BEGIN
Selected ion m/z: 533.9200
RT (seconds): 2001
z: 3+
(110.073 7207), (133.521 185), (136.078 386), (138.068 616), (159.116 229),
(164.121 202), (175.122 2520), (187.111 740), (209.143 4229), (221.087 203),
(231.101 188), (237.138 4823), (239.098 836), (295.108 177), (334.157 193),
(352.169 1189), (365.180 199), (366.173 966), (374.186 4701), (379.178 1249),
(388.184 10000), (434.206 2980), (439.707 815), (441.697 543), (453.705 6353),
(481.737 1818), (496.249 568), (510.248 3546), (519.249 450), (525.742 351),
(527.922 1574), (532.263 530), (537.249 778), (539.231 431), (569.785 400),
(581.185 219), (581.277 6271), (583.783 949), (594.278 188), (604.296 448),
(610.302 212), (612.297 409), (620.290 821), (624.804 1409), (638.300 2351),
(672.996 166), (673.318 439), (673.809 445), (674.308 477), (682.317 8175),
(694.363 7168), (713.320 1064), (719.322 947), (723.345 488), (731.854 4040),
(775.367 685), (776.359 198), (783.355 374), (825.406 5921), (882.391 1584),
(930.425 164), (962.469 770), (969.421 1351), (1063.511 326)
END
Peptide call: HVDGQTHMLFGSDR
How sure: near certain
Close rivals: n/a
Modified residues: none
Theoretical neutral mass: 1598.7260 Da
Mass error: +7.6 ppm
Source protein: Glutathione S-transferase kappa 1 (GSTK1, Q9Y2Q3)
Protein's organism: Homo sapiens
Order not fixed by the main ion series: G4-Q5, S12-D13
Fragment matches: y1 +R at 175.122 | y4 +GSD at 434.206 | y5 +F at 581.277 | y6 +L at 694.363 | y7 +M at 825.406 | y8 +H at 962.469 | y8²⁺ at 481.737 | y9 +T at 1063.511 | y9²⁺ at 532.263 | y11²⁺ +GQ at 624.804 | y12²⁺ +D at 682.317 | y13²⁺ +V at 731.854 | b2 +HV at 237.138 | b3 +D at 352.169 | b5 +GQ at 537.249 | b6 +T at 638.300 | b7 +H at 775.367 | b7²⁺ at 388.184 | b8²⁺ +M at 453.705 | b9²⁺ +L at 510.248 | b10²⁺ +F at 583.783 | b11²⁺ +G at 612.297 | b13²⁺ +SD at 713.320 | y12-H2O²⁺ at 673.318 | y12-NH3²⁺ at 673.809 | y13-NH3²⁺ at 723.345 | b3-H2O at 334.157 | b6-H2O at 620.290 | b7-H2O²⁺ at 379.178 | a2 at 209.143 | a6 at 610.302 | precursor-H2O³⁺ at 527.922 | H immonium at 110.073 | y12-NH3²⁺+i at 674.308

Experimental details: The sample originates from Homo sapiens. The method of fragmentation was HCD.